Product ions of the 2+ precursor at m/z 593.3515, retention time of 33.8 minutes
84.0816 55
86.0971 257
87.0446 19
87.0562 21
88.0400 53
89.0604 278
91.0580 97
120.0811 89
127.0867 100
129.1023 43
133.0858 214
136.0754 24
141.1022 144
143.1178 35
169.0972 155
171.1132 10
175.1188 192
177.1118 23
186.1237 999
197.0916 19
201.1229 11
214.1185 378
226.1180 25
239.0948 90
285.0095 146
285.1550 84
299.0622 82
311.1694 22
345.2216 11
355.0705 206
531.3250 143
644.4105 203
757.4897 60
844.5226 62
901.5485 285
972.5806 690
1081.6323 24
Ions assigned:
175.12 → y1
345.22 → y3
531.33 → y5
644.41 → y6
757.49 → y7
844.52 → y8
901.55 → y9
972.58 → y10
214.12 → b2
285.16 → b3
197.09 → b2-NH3
87.06 → a1
186.12 → a2
143.12 → internal VA-CO
171.11 → internal VA
201.12 → internal SI
86.10 → imm. L/I
Ranked matches:
- NVAGSIISVAVR	0.99
Formula: C51H92N16O16
Calculated monoisotopic mass: 1184.6877 Da
Precursor mass error: +0.6 ppm
Cleavages seen: 8 of 11
Source protein: Importin N-terminal domain-containing protein (LMXM_34_2330, E9B6B3)
Observed mass: 1184.688 Da
Order taken from the database: N1-V2, S8-V9, A10-V11

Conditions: The origin of the sample is Leishmania mexicana MHOM/GT/2001/U1103. Recorded for this sample: run type: fraction series; time: promastigote stage; material: deflagellated cell bodies; extract: detergent-soluble (1% octylglucoside supernatant); fraction: gel slice 3. The enzyme used for digestion was trypsin. What were the spectra measured on? Q Exactive.